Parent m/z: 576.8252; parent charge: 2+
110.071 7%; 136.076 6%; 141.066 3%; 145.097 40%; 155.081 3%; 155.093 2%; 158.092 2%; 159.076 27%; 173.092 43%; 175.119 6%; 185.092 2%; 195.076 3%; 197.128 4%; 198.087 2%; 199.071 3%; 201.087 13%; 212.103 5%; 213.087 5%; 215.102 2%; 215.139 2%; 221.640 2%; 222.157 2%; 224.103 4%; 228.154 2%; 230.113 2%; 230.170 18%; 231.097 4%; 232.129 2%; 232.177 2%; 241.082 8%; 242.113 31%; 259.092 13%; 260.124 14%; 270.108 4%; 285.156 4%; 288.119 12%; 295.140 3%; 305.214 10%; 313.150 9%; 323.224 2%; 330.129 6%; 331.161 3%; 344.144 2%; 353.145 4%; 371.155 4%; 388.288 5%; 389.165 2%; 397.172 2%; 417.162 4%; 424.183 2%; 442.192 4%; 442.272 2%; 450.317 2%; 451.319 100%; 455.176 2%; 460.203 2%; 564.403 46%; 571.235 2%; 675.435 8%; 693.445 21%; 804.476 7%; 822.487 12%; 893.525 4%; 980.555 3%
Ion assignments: {"y1 +K[TMTpro]": 451.319, "y2 +I": 564.403, "y3 +E": 693.445, "y4 +E": 822.487, "y5 +A": 893.525, "y6 +S": 980.555, "b2 +TA": 173.092, "b3 +S": 260.124, "b4 +A": 331.161, "b5 +E": 460.203, "y3-H2O": 675.435, "y4-H2O": 804.476, "b2-H2O": 155.081, "b3-H2O": 242.113, "b4-H2O": 313.150, "b5-H2O": 442.192, "b6-H2O": 571.235, "a2": 145.097, "a3": 232.129, "int. AS-H2O": 141.066, "int. AS": 159.076, "int. AE": 201.087, "int. ASA-H2O": 212.103, "int. ASA": 230.113, "int. EE-CO": 231.097, "int. EE-H2O": 241.082, "int. EE": 259.092, "int. SAE-H2O": 270.108, "int. SAE": 288.119, "int. AEE": 330.129, "int. SAEE": 417.162, "whole tag": 305.214}
Likeliest peptide: TASAEEIK[TMTpro]
Posterior probability: 99%
Elemental formula: C43[13C]7H86N10[15N]2O18
Precursor mass error: -0.0 ppm
Matched intensity: 81%
Bond coverage: 6 of 7
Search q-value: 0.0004
From protein: Phospholipase A-2-activating protein (Plaa, P27612)
Species: Mus musculus
Neutral mass: 1151.636 Da
Order taken from the database: T1-A2

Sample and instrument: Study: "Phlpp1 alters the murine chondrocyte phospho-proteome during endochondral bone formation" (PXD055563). The sample was obtained from Mus musculus. Experimental condition: material: chondrocytes; extract: total protein (unenriched); fraction: 06. Peptides were produced with trypsin as the protease. Data acquired on Orbitrap Fusion Lumos.